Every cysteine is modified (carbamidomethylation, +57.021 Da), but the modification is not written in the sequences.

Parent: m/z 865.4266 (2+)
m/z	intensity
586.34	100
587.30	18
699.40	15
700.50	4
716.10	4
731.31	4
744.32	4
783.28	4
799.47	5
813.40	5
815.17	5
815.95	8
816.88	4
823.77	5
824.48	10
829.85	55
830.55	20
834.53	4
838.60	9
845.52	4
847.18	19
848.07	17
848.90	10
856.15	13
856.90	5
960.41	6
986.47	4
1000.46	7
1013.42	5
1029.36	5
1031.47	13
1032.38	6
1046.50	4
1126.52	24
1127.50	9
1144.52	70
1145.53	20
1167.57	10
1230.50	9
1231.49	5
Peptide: ALDTVEDDTAIPNEVK (probable)
Modified residues: none; Calculated mass: 1728.8418 Da; Share of listed intensity explained: 67%; Measured neutral mass: 1728.839 Da; Stretches of unproven order: L2-V5, E6-D7, D8-T9, P12-K16
Matched peaks:
- y5, 586.34
- b11, 1144.52
- y15(2+), 829.85
- b11-H2O, 1126.52
- b11 M+1, 1145.53
- y5 M+1, 587.30
- y6, 699.40
- b10, 1031.47
- b11-H2O M+1, 1127.50
- y11, 1230.50
- b10 M+1, 1032.38
- b9, 960.41
- b10-H2O, 1013.42
- y11 M+1, 1231.49
- y9, 986.47
- b7, 744.32
- y6 M+1, 700.50

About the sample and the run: Protease used: trypsin. Precursors were fragmented using CID. Expect fragment mass errors of up to 0.5 m/z.